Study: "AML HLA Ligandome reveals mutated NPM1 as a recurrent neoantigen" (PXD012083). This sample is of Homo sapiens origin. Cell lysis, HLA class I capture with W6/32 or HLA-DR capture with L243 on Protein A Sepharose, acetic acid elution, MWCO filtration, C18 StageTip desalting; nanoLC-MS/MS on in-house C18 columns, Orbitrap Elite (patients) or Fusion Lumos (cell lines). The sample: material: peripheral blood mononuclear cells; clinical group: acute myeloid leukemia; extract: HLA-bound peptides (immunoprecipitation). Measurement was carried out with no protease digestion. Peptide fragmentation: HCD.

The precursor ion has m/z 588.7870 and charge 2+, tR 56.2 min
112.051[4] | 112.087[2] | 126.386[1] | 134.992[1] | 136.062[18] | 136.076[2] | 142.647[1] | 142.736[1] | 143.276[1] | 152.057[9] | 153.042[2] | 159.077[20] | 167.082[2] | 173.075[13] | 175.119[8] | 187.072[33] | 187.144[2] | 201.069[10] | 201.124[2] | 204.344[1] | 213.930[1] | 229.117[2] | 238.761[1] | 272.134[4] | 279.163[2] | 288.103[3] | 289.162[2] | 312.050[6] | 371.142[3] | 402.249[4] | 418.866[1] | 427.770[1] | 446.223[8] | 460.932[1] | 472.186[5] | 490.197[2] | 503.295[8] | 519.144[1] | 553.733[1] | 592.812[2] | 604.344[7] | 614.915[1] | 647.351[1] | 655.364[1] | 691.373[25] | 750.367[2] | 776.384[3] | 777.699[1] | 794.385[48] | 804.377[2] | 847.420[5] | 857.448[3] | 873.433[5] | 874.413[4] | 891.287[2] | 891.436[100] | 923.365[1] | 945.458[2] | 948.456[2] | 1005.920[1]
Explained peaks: 112.09 (imm(R-NH3)) | 159.08 (a2) | 173.08 (int PC-CO) | 175.12 (y1) | 187.07 (b2) | 201.07 (int PC) | 272.13 (y2-NH3) | 288.10 (int PCS) | 289.16 (y2) | 402.25 (y3) | 446.22 (y8++) | 490.20 (int PCSTT) | 503.30 (y4) | 604.34 (y5) | 691.37 (y6) | 794.39 (y7) | 873.43 (y8-H2O) | 874.41 (y8-NH3) | 891.44 (y8)
Sequences that fit:
1) DAVPCSTTINR - 0.99
Modified residues: none
Calculated monoisotopic mass: 1175.5605 Da
Intensity explained: 74%
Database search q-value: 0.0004
From protein: SWI/SNF-related matrix-associated actin-dependent regulator of chromatin subfamily B member 1 (SMARCB1, Q12824)
Residues: 143-153
Stretches of unproven order: D1-A2